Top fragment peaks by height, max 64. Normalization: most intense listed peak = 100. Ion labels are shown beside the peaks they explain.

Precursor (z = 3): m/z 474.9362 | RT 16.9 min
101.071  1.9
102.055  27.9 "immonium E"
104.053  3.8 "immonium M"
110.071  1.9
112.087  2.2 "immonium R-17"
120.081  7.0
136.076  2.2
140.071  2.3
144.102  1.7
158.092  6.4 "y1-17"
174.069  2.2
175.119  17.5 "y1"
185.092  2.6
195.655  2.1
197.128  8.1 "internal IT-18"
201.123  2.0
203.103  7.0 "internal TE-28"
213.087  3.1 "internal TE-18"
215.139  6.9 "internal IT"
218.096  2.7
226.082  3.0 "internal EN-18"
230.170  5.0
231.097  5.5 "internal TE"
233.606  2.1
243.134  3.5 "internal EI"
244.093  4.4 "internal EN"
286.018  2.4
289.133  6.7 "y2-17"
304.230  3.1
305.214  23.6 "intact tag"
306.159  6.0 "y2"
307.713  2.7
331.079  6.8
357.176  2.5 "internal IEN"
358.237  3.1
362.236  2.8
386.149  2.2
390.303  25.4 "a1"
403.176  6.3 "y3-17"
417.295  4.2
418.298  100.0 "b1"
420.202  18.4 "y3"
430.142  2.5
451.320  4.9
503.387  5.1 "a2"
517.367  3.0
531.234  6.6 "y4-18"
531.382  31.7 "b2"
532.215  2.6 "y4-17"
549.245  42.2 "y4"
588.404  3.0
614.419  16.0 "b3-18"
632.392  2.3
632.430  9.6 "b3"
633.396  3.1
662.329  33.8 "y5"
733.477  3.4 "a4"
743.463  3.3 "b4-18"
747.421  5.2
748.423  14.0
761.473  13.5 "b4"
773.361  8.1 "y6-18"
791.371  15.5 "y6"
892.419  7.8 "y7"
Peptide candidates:
- (tmtpro)-LITEIENMR - very strong, 99%
Molecular formula: C55[13C]7H108N14[15N]2O19S
Precursor mass error: -0.4 ppm
Backbone bonds with an ion: 8 of 8
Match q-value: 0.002
Order not shown by the fragments: none

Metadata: The sample was prepared from Mus musculus. Sample details: material: hematopoietic progenitor cells; extract: total proteome; mixed genotypes: Csnk1a1 wild type, heterozygous floxed, haploinsufficient, E98V mutant; fraction: 28. Digest: trypsin. The instrument was Orbitrap Exploris 480, and the fragmentation method was HCD.